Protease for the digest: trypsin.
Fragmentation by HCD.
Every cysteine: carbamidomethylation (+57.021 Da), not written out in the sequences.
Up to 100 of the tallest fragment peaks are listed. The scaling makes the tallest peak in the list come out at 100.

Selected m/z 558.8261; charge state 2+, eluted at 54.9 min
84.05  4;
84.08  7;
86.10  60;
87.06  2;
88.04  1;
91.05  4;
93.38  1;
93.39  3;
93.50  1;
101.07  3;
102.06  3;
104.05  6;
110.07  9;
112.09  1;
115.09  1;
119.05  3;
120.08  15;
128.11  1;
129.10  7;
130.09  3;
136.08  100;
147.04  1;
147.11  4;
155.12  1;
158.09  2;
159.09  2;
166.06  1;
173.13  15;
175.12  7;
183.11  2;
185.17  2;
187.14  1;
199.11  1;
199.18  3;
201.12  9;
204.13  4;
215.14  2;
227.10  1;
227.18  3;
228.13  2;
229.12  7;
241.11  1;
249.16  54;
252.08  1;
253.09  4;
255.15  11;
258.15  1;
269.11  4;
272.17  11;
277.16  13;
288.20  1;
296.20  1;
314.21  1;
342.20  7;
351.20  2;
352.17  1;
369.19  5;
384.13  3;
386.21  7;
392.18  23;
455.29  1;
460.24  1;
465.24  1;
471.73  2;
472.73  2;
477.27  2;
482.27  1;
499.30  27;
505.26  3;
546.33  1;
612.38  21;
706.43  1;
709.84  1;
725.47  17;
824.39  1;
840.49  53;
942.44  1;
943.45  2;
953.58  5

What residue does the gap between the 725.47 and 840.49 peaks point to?
Gap of 115.02 observed, consistent with residue mass 115.03 for aspartate (D).

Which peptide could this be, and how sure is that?
YLDLILNPR
ID confidence: 99%

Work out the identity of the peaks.
86.10 -> imm. L/I; 87.06 -> imm. N; 88.04 -> imm. D; 112.09 -> imm. R-NH3; 136.08 -> imm. Y; 158.09 -> y1-NH3; 175.12 -> y1; 199.18 -> int(LI-CO); 201.12 -> int(LD-CO); 227.18 -> int(LI); 228.13 -> int(LN); 229.12 -> int(LD); 249.16 -> a2; 255.15 -> y2-NH3; 272.17 -> y2; 277.16 -> b2; 342.20 -> int(LDL); 369.19 -> y3-NH3; 386.21 -> y3; 392.18 -> b3; 455.29 -> int(LDLI); 477.27 -> a4; 482.27 -> y4-NH3; 499.30 -> y4; 505.26 -> b4; 612.38 -> y5; 725.47 -> y6; 840.49 -> y7; 953.58 -> y8

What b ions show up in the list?
b2, b3 and b4.